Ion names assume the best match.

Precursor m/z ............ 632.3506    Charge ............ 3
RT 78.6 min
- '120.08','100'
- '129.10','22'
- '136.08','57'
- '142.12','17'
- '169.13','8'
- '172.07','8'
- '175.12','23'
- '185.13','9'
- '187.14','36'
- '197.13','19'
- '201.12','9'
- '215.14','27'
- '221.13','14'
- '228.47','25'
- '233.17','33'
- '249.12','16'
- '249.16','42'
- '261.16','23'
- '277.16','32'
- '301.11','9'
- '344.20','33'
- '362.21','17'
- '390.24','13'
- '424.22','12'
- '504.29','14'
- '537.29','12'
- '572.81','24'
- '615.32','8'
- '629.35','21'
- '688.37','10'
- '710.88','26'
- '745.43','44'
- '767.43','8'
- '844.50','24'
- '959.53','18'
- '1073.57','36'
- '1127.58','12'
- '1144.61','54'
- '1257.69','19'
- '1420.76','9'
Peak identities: y1 +R = 175.12 | y3 +SK = 390.24 | y4 +N = 504.29 | y6 +IQ = 745.43 | y7 +V = 844.50 | y8 +D = 959.53 | y9 +N = 1073.57 | y9 2+ = 537.29 | y10 +A = 1144.61 | y10 2+ = 572.81 | y11 +L = 1257.69 | y11 2+ = 629.35 | y12 +Y = 1420.76 | y12 2+ = 710.88 | y13 2+ +L = 767.43 | b2 +LT = 215.14 | b3 +F = 362.21 | y5-NH3 = 615.32 | y10-NH3 = 1127.58 | b2-H2O = 197.13 | b3-H2O = 344.20 | a2 = 187.14 | internal LA = 185.13 | internal TF-CO = 221.13 | internal FL-CO = 233.17 | internal TF = 249.12 | internal LY-CO = 249.16 | internal FL = 261.16 | internal LY = 277.16 | internal AND = 301.11 | internal FLY = 424.22 | imm F = 120.08 | imm Y = 136.08
Ranked matches:
#1 LTFLYLANDVIQNSKR: very strong
Formula: C86H139N23O25; Calculated mass: 1894.0312 Da; Intensity explained: 89%; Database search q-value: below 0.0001; Residues whose order the peaks leave open: L1-T2, I11-Q12, S14-K15

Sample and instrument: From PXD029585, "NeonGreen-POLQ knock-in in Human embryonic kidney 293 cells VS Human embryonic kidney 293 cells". The sample analysed here came from Homo sapiens. Sample conditions: strain: HEK-293T; material: nuclear extract; extract: mNeonGreen-Trap immunoprecipitation. enzyme=trypsin. MS2 spectra: HCD, acquired on Orbitrap Exploris 480.